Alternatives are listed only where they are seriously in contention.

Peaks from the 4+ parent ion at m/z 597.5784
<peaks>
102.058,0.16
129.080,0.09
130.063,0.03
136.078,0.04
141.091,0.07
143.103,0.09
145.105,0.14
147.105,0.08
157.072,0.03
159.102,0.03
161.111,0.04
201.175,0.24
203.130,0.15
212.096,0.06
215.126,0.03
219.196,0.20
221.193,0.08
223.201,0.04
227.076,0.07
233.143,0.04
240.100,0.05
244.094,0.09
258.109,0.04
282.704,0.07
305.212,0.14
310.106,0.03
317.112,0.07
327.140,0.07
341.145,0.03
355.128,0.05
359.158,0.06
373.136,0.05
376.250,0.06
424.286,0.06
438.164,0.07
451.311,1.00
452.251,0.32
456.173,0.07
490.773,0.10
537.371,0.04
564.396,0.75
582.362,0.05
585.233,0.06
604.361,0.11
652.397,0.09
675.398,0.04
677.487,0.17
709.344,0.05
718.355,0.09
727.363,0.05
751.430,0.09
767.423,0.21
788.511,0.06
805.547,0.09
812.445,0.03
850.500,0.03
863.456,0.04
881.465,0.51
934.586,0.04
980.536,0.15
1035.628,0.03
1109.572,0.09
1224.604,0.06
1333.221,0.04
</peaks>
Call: (+304.21)-FISDNVEDQTEQLLK(+304.21)
Probability correct: 0.50
Also possible: (+304.21)-FLSDNVEDQTEQLLK(+304.21), probability 0.50
Measured neutral mass: 2386.284 Da
Identified fragments for the first candidate:
| m/z | ion |
|---|---|
| 240.100 | int(EQ-H2O) |
| 244.094 | int(DQ) |
| 258.109 | int(EQ) |
| 282.704 | y2++ |
| 305.212 | whole tag |
| 317.112 | int(SDN) |
| 341.145 | int(QTE-H2O) |
| 359.158 | int(QTE) |
| 373.136 | int(EDQ) |
| 424.286 | a1 |
| 451.311 | y1 |
| 537.371 | a2 |
| 564.396 | y2 |
| 652.397 | b3 |
| 677.487 | y3 |
| 767.423 | b4 |
| 788.511 | y4-NH3 |
| 805.547 | y4 |
| 863.456 | b5-H2O |
| 881.465 | b5 |
| 934.586 | y5 |
| 980.536 | b6 |
| 1035.628 | y6 |
| 1109.572 | b7 |
| 1224.604 | b8 |

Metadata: The study covers Lupinus albus and Lupinus mutabilis. Sample details: material: embryonic axes; time: 96 h in vitro culture; medium: Heller medium. Proteolysis: trypsin. MS/MS acquired on Q Exactive.